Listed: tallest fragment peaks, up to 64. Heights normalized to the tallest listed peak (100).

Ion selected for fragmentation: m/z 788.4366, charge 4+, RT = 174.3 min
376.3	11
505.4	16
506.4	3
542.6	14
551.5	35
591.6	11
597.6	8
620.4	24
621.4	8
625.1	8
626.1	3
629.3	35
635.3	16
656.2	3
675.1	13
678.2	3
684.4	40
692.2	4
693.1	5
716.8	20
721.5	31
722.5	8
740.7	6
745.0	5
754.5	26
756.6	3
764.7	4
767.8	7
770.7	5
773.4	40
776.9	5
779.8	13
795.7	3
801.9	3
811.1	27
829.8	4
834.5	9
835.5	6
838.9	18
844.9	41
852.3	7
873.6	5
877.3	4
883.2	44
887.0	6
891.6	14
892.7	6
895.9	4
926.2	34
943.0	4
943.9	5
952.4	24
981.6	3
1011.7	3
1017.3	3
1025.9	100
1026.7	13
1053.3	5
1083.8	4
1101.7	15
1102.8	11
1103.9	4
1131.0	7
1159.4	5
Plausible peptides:
  (+229.16)-AQIQQSTHTHLDISLFPLGLTDEK(+229.16) (prob. 0.99)
PTMs: a TMT 6/10/11-plex tag on the N-terminus and a TMT 6/10/11-plex tag on K24; Molecular formula: C135[13C]8H230N34[15N]2O43; Precursor mass error: +1.5 ppm; Intensity explained: 71%; Bonds covered: 10 of 23; Protein match: Coiled-coil domain-containing protein 91 (CCDC91, Q7Z6B0); Position in protein: 88-111; Species: Homo sapiens; Measured neutral mass: 3149.717 Da; Residues whose order the peaks leave open: A1-D12, S14-L15, P17-L18
Peak identities: 1025.9 = b16 2+, 883.2 = b22 3+, 844.9 = b21 3+, 684.4 = b16 3+, 773.4 = b19 3+, 551.5 = y8 2+, 926.2 = b23 3+, 721.5 = y4, 811.1 = b20 3+, 754.5 = b18 3+, 620.4 = y3, 952.4 = b15 2+, 505.4 = y2, 635.3 = b15 3+, 1101.7 = y8, 891.6 = y6, 376.3 = y1, 1102.8 = y8 isotope, 834.5 = y5, 625.1 = y9 2+, 621.4 = y3 isotope, 722.5 = y4 isotope, 852.3 = b13 2+, 892.7 = y6 isotope, 835.5 = y5 isotope, 1159.4 = b19 2+, 873.6 = y6-H2O, 506.4 = y2 isotope, 795.7 = b12 2+

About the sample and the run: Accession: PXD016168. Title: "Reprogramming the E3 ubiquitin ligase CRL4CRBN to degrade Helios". The sample material stems from Homo sapiens. The sample: run type: fraction series; strain: Jurkat; material: cells; health: T-cell acute lymphoblastic leukemia cell line; time: 4 hours; tmt channels: vehicle (DMSO) x3, ALV1 1 µM, ALV2 1 µM; fraction: 11. The peptides result from digestion with trypsin. The mass spectrometer used was Orbitrap Fusion Lumos, with CID as the fragmentation method. Fragment masses are of low resolution, good to about 0.5 m/z.